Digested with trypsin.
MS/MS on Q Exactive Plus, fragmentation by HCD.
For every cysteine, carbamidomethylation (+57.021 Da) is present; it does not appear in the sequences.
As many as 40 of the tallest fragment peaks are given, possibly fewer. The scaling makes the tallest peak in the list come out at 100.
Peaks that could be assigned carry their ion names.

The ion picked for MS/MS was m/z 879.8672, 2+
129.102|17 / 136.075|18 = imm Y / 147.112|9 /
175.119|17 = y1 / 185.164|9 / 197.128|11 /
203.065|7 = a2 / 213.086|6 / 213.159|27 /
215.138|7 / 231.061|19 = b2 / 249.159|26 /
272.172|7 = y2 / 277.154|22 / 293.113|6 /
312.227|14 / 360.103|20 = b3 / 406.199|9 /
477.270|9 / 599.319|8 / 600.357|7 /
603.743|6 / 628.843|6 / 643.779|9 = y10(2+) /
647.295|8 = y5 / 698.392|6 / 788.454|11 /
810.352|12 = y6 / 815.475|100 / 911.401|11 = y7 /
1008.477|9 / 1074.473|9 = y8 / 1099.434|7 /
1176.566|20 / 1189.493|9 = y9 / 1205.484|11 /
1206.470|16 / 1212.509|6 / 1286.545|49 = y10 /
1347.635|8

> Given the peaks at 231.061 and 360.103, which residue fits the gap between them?
The gap amounts to 129.042; the matching residue is glutamate (E) at residue mass 129.043.

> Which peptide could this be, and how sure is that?
DDELPDYTYCSQPR
Estimated confidence: secure, 99%
Alternative assignments: nothing close
Apparently also in the isolation window: VIVVGNPANTNCLTASK, 2+, precursor 879.46. Ions: y1 147.11, b2 213.16, b3 312.23, y9 1008.48, y11 1176.57, y13 1347.64